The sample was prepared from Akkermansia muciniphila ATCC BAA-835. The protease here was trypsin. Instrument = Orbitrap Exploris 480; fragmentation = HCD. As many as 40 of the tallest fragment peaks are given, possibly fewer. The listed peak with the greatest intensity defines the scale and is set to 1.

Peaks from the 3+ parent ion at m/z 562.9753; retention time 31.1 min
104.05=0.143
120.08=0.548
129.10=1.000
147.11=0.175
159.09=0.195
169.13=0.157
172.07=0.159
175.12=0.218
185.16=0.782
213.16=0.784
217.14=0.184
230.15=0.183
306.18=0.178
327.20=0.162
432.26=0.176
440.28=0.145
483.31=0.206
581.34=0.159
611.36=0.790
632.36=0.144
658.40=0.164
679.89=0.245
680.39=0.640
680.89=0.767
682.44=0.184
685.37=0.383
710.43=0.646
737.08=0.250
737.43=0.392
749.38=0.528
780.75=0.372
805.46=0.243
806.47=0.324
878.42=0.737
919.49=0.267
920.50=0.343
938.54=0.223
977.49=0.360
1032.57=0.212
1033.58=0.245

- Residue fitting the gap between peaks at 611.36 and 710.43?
  Taking the difference yields 99.07, in agreement with valine (V), residue mass 99.07.

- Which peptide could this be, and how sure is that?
  ARALAQVVEWMKER (almost certain, 99%)

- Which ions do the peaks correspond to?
  104.05 (immonium M), 159.09 (immonium W), 175.12 (y1), 306.18 (b6^2), 327.20 (internal QVV), 432.26 (y3), 483.31 (b5), 611.36 (b6), 682.44 (a7), 710.43 (b7), 749.38 (y5), 878.42 (y6), 938.54 (b9), 977.49 (y7)